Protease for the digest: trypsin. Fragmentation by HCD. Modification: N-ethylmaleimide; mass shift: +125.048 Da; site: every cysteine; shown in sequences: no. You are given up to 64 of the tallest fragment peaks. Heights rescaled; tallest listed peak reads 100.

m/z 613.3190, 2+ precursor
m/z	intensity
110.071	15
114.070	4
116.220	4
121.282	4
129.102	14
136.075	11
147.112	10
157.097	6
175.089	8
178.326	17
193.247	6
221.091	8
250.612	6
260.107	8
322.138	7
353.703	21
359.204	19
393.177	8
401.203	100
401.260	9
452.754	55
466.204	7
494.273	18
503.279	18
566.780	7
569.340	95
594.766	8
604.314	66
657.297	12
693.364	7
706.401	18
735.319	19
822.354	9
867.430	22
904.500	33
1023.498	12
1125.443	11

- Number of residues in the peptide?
  11 residues long.

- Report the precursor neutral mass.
  1224.623 Da [(m/z − 1.00728) × 2].

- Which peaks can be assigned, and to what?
  y3 (359.20); y5 (569.34); y6 (706.40); y6++ (353.70); y8 (904.50); y8++ (452.75); y9++ (503.28); b2 (221.09); b3 (322.14); b6 (657.30); b8 (867.43); y9-H2O++ (494.27); p-H2O++ (604.31); immonium H (110.07); immonium Y (136.08)

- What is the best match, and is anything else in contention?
  YGTPTHPLPSR
Estimated probability: 0.99

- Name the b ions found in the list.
  b2, b3, b6 and b8.

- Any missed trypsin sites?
  It has none.

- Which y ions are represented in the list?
  y3, y5, y6, y8 and y9.